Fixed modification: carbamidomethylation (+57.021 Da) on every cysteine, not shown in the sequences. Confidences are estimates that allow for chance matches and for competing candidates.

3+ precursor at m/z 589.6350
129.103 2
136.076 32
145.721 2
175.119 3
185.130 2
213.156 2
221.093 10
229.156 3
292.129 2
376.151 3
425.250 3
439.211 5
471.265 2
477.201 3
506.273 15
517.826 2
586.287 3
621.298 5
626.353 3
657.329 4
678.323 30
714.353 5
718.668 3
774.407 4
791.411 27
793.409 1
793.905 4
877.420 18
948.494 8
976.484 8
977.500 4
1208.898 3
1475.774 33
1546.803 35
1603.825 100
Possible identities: {"YGASVRQDVLGDLMSR": "99%"}
Mods: none
Formula: C74H123N23O25S
Calculated monoisotopic mass: 1765.8781 Da
Share of listed intensity explained: 87%
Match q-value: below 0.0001
Observed mass: 1765.883 Da
Residues whose order the peaks leave open: S4-D8, L13-S15
Ion assignments: [(175.119, "y1"), (506.273, "y4"), (621.298, "y5"), (678.323, "y6"), (791.411, "y7"), (1475.774, "y13"), (1546.803, "y14"), (1603.825, "y15"), (221.093, "b2"), (292.129, "b3"), (877.420, "b8"), (439.211, "b8(2+)"), (976.484, "b9"), (793.409, "y15-H2O(2+)"), (793.905, "y15-NH3(2+)"), (948.494, "a9"), (471.265, "internal-SVRQ"), (136.076, "imm. Y")]

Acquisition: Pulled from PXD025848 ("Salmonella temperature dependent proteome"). Biological source: Salmonella enterica subsp. enterica serovar Typhimurium str. 14028S. Sample conditions: strain: 14028s (NCTC 12023); genotype: wild type; material: whole cell lysate; treatment: growth temperature 20 °C; medium: LB medium. The proteins were cleaved with trypsin. Instrument: Q Exactive.